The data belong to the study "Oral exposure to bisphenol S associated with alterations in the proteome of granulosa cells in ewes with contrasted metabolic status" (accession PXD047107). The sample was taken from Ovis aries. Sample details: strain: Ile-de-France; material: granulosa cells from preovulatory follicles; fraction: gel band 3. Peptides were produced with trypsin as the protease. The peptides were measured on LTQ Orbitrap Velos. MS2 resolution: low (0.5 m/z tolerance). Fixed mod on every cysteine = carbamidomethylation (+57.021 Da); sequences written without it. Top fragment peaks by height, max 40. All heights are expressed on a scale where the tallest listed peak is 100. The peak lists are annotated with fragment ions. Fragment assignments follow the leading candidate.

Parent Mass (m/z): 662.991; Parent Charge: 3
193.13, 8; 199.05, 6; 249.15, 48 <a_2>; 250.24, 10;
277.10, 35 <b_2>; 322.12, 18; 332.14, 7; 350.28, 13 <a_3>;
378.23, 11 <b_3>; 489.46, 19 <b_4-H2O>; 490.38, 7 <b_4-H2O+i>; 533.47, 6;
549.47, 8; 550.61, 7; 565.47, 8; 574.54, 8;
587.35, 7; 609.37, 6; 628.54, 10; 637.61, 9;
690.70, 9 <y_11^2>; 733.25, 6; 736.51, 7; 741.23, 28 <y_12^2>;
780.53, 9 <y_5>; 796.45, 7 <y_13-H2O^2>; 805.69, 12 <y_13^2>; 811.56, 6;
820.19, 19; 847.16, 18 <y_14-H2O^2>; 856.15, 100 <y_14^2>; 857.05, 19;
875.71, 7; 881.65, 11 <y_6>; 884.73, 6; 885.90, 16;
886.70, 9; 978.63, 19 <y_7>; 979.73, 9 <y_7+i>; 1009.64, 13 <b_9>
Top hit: YLTETSGKEPTWNFWK, 0.90
PTMs: none
Molecular formula: C94H131N21O27
Calculated mass: 1985.9523 Da
Bond coverage: 7 of 15
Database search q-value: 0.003
Protein's organism: Ovis aries
Measured neutral mass: 1985.951 Da
Order taken from the database: Y1-L2, S6-E9, W12-K16